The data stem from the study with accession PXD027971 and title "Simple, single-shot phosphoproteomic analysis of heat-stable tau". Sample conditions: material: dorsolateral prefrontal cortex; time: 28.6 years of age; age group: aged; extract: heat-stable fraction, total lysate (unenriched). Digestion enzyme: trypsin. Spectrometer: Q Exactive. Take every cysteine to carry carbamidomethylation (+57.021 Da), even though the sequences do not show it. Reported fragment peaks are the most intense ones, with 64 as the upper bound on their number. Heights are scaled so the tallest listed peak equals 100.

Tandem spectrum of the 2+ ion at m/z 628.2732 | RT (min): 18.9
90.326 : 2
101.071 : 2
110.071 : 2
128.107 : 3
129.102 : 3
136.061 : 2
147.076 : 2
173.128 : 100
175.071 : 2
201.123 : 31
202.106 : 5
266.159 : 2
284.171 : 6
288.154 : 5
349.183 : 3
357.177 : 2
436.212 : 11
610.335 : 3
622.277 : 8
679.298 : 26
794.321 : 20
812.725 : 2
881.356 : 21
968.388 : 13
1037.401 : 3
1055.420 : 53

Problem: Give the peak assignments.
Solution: 349.183 -> y3+ +SSR; 436.212 -> y4+ +S; 622.277 -> y6+ +GE; 679.298 -> y7+ +G; 794.321 -> y8+ +N[Deamidated]; 881.356 -> y9+ +S; 968.388 -> y10+ +S; 1055.420 -> y11+ +S; 201.123 -> b2+ +TV; 288.154 -> b3+ +S; 1037.401 -> y11-H2O+; 357.177 -> b4-H2O+; 173.128 -> a2+; 147.076 -> internal-SS-CO; 175.071 -> internal-SS

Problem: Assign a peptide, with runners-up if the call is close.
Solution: TVSSSN[Deamidated]GGESSSR
Confidence: very high

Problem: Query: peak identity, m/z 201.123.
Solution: m/z 201.123 represents b2+, namely the first 2 residues (TV), charge 1+.

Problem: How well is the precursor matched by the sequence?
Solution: Using the theoretical m/z of 628.2735, one obtains an error of -0.4 ppm.